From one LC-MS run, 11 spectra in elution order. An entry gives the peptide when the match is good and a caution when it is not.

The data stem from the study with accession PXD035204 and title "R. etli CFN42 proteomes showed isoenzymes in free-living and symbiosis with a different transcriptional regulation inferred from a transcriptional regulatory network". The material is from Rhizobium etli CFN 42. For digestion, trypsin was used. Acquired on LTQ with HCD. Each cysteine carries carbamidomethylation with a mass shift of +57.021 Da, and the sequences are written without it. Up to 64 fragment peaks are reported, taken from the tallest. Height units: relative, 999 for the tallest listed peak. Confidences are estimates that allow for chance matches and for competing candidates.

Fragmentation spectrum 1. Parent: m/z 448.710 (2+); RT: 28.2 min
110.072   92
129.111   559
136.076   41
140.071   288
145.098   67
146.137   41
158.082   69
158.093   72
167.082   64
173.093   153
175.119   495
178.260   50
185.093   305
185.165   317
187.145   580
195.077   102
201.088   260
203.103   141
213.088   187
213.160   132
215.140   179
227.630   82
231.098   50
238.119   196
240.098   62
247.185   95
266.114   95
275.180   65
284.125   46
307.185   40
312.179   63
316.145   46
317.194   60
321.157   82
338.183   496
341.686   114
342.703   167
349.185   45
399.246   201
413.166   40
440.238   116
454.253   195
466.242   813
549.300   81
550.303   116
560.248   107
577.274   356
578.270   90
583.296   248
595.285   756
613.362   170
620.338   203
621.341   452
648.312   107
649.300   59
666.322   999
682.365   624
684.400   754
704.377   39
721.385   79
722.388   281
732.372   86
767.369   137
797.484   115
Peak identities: 175.12 [y1], 338.18 [y2], 466.24 [y3], 595.29 [y4], 666.32 [y5], 767.37 [y6], 231.10 [b2], 158.09 [y1-NH3], 321.16 [y2-NH3], 577.27 [y4-H2O], 648.31 [y5-H2O], 649.30 [y5-NH3], 213.09 [b2-H2O], 284.13 [b3-H2O], 413.17 [b4-H2O], 203.10 [a2], 136.08 [Imm-Y]
Plausible peptides:
1. ETAEQYR - 98%
Modified residues: none; Organism: Rhizobium etli

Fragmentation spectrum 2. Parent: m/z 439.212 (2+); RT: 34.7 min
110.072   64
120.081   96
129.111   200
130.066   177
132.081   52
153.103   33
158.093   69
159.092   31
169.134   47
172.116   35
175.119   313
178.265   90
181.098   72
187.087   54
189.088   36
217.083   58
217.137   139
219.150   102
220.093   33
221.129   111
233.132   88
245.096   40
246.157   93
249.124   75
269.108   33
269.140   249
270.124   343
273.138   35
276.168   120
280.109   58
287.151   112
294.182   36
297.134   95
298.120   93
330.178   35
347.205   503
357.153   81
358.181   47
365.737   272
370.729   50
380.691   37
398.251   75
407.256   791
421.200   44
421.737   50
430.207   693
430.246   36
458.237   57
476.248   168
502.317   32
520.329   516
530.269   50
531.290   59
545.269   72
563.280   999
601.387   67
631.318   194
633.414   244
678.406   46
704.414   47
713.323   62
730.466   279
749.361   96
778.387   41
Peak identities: 175.12 [y1], 246.16 [y2], 347.21 [y3], 476.25 [y4], 563.28 [y5], 749.36 [y6], 158.09 [y1-NH3], 330.18 [y3-NH3], 458.24 [y4-H2O], 545.27 [y5-H2O], 273.14 [y5-H2O 2+], 297.13 [b2-H2O], 298.12 [b2-NH3], 287.15 [a2], 430.21 [parent-H2O 2+], 159.09 [Imm-W]
Plausible peptides:
1. QWSETAR - 98%
Modified residues: none; Organism: Rhizobium etli

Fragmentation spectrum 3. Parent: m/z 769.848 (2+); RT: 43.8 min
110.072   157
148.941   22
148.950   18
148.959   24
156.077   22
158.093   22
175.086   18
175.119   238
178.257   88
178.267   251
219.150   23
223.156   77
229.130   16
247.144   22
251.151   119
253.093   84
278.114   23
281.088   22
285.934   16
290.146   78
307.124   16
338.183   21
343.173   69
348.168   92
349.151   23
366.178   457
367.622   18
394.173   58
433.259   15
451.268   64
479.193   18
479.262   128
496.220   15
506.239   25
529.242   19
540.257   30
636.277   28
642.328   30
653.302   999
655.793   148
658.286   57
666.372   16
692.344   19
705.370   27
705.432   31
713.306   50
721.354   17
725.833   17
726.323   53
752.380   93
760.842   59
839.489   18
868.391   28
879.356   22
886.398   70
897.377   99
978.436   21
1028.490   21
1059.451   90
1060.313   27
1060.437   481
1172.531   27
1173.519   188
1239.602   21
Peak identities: none made
Plausible peptides: none found

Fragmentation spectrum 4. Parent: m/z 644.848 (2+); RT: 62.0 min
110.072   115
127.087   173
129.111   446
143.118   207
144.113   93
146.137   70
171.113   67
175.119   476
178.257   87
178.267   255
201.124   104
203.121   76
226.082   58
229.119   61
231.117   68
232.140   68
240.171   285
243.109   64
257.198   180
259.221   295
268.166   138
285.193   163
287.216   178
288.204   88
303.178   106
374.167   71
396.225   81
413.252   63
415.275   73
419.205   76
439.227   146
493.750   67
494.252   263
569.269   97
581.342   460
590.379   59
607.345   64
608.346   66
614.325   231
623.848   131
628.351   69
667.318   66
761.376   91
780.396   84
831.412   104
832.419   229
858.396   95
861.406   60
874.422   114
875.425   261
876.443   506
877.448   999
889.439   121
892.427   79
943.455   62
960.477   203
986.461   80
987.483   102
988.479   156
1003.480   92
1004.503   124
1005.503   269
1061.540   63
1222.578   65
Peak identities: none made
Plausible peptides: not identified

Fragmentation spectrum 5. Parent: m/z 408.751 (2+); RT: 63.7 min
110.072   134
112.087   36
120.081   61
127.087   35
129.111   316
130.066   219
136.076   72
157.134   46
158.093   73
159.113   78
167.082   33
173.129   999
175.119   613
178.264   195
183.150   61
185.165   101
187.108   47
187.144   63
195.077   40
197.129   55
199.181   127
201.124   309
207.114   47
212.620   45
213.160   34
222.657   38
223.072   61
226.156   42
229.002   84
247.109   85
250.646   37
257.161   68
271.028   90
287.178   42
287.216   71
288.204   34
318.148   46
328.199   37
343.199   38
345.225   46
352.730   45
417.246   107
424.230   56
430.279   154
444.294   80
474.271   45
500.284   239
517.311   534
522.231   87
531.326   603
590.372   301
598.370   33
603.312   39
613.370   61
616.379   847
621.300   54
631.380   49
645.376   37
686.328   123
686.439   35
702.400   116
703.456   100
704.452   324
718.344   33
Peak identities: 175.12 [y1], 430.28 [y4], 517.31 [y5], 616.38 [y6], 201.12 [b2], 158.09 [y1-NH3], 257.16 [y2-NH3], 500.28 [y5-NH3], 250.65 [y5-NH3 2+], 598.37 [y6-H2O], 173.13 [a2], 159.11 [internal VS-CO], 185.17 [internal IV-CO], 187.11 [internal VS], 213.16 [internal IV], 343.20 [internal VSGV], 112.09 [Imm-R-NH3]
Plausible peptides:
1. SIVSGVVR - 80%
2. anything else - 20%

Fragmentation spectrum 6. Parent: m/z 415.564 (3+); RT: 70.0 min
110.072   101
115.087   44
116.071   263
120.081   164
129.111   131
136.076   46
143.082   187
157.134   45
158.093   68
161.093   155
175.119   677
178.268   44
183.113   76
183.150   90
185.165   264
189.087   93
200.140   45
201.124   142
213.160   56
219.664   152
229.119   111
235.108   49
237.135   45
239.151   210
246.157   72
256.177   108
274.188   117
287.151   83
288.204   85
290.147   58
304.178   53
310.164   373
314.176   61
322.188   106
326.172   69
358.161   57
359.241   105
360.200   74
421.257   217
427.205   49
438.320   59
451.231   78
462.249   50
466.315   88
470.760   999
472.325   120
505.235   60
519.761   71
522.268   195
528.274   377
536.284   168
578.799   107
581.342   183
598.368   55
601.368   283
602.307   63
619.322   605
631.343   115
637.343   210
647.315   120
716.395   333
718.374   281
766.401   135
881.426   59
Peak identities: 175.12 [y1], 274.19 [y2], 421.26 [y3], 536.28 [y4], 256.18 [b2], 466.32 [b4], 581.34 [b5], 158.09 [y1-NH3], 647.32 [y5-NH3], 239.15 [b2-NH3], 438.32 [a4], 326.17 [internal PID], 120.08 [Imm-F]
Plausible peptides:
1. VRPIDQDFVR - 99%
Modified residues: none; Organism: Rhizobium etli

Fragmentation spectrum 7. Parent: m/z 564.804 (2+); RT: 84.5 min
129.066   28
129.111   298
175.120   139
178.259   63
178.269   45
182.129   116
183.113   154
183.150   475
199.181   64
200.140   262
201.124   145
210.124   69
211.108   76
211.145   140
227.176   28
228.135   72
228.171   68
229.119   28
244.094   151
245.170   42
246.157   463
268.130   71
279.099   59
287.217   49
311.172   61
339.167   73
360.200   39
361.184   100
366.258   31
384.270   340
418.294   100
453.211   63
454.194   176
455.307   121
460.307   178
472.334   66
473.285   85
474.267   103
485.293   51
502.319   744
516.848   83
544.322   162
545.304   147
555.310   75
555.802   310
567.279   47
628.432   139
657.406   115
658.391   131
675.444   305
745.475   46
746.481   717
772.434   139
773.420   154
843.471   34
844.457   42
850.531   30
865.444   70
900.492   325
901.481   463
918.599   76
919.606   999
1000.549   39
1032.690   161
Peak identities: 175.12 [y1], 545.30 [y4], 658.39 [y5], 772.43 [y6], 901.48 [y7], 1000.55 [y8], 228.14 [b2], 210.12 [b2-H2O], 211.11 [b2-NH3], 339.17 [b3-H2O], 453.21 [b4-H2O], 454.19 [b4-NH3], 567.28 [b5-NH3], 200.14 [a2], 555.80 [parent-H2O 2+]
Plausible peptides:
1. QVENLELQR - 70%
2. QVELNELQR - 5%
3. anything else - 25%

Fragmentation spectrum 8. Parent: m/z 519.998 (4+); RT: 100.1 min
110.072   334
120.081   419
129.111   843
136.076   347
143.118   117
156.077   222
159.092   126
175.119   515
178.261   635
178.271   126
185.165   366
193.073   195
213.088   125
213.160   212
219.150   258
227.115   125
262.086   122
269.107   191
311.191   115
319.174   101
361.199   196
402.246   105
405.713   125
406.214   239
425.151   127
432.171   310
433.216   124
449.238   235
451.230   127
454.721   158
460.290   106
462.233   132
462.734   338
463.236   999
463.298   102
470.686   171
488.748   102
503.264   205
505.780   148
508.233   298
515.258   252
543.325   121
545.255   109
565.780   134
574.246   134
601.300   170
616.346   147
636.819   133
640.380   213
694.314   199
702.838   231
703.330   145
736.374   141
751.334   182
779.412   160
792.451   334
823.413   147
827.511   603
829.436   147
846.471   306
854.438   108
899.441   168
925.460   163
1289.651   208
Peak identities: 175.12 [y1], 319.17 [y3], 433.22 [y4], 736.37 [y7], 899.44 [y8], 702.84 [y13 2+], 823.41 [y15 2+], 269.11 [b2], 432.17 [b3], 545.26 [b4], 110.07 [Imm-H], 120.08 [Imm-F], 136.08 [Imm-Y]
Plausible peptides:
1. MHYLQPDVGHYGVFNGSR - 95%
Modified residues: none; Organism: Rhizobium etli

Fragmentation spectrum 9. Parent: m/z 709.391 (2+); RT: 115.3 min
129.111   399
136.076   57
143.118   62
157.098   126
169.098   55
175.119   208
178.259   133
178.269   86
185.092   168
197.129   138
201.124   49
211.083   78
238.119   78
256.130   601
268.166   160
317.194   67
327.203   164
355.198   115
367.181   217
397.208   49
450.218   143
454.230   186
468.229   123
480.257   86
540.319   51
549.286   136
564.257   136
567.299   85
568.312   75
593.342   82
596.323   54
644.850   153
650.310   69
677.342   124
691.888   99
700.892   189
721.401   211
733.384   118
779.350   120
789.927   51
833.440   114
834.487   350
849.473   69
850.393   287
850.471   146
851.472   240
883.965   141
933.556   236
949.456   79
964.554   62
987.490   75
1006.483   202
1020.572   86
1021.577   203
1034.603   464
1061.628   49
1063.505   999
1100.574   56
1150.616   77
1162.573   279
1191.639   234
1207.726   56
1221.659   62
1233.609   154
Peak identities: none made
Plausible peptides: not identified

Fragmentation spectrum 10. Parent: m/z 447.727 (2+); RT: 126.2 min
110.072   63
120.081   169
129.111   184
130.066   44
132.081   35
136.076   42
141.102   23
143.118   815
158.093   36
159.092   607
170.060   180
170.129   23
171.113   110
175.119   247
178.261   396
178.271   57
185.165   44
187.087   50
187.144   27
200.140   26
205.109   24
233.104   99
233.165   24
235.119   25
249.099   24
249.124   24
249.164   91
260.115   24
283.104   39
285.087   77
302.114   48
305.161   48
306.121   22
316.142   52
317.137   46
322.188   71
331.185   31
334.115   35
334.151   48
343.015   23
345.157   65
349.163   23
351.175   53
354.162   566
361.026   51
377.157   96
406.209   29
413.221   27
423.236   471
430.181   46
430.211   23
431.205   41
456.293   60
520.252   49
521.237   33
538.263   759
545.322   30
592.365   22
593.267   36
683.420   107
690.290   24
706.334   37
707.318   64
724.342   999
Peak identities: none made
Plausible peptides: unassigned

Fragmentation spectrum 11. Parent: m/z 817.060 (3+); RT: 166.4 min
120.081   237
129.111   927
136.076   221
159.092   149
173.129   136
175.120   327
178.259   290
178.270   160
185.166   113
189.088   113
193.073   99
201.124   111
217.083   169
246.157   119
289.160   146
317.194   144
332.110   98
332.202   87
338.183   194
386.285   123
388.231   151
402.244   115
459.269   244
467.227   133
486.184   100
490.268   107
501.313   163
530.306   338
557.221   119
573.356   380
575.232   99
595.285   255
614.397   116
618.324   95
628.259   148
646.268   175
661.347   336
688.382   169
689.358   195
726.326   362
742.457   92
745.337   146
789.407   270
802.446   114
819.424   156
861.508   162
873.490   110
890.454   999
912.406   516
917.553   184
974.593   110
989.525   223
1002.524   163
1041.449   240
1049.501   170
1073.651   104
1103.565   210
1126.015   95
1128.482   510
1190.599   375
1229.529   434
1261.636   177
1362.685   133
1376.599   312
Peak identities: 175.12 [y1], 246.16 [y2], 317.19 [y3], 388.23 [y4], 459.27 [y5], 530.31 [y6], 661.35 [y7], 789.41 [y8], 890.45 [y9], 989.53 [y10], 1103.57 [y11], 1190.60 [y12], 1261.64 [y13], 1362.69 [y14], 217.08 [b2], 332.11 [b3], 575.23 [b6], 646.27 [b7], 745.34 [b8], 486.18 [b5-H2O], 557.22 [b6-H2O], 628.26 [b7-H2O], 189.09 [a2]
Plausible peptides:
1. SEDATAAVAAAETASNVTQMAAAAAR - 55%
2. SEDTAAAVAAAETASNVTQMAAAAAR - 35%